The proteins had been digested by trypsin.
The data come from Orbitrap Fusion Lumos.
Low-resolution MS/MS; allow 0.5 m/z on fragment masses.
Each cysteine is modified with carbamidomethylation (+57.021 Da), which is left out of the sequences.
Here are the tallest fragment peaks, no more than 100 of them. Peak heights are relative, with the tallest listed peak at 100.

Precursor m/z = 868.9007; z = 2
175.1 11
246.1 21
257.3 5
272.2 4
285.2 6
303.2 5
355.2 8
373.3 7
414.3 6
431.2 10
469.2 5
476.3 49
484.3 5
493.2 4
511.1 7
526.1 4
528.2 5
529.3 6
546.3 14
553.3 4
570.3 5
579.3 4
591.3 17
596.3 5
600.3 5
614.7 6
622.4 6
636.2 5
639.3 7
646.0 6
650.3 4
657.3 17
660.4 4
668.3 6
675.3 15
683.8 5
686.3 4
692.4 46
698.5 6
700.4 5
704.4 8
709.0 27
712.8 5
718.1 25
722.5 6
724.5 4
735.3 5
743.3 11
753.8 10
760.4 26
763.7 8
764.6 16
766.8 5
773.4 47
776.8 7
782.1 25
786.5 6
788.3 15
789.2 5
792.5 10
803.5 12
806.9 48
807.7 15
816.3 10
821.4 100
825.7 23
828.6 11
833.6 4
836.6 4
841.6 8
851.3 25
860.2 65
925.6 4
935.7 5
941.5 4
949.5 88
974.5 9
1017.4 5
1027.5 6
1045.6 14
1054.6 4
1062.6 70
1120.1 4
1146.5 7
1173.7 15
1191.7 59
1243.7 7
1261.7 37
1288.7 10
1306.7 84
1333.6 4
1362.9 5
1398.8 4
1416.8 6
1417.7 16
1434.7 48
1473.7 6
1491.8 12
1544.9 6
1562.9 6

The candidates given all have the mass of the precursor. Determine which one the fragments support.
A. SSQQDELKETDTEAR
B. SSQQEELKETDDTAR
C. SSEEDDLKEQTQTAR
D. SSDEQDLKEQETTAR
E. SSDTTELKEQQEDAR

It's A: SSQQDELKETDTEAR. Tally of matched b and y ions: 26 for A, 13 for B, 9 for C, 8 for D and 7 for E.

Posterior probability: 0.99
Assigned peaks:
ion	m/z
y2	246.1
y4	476.3
y5	591.3
y6	692.4
y7	821.4
y8	949.5
y9	1062.6
y10	1191.7
y11	1306.7
y12	1434.7
y12^2	718.1
y14^2	825.7
b3	303.2
b4	431.2
b5	546.3
b6	675.3
b7	788.3
b10	1146.5
b11	1261.7
b13	1491.8
y7-18	803.5
y10-18	1173.7
y11-18	1288.7
y12-18	1416.8
y12-17	1417.7
y12-18^2	709.0
b3-18	285.2
b4-17	414.3
b5-18	528.2
b5-17	529.3
b6-18	657.3
b9-18	1027.5
b11-18	1243.7
b13-18	1473.7
a7	760.4
b2 or y1	175.1
y13^2 or b14^2	782.1
b9 or y9-17	1045.6
precursor-18^2	860.2
b7 13C	789.2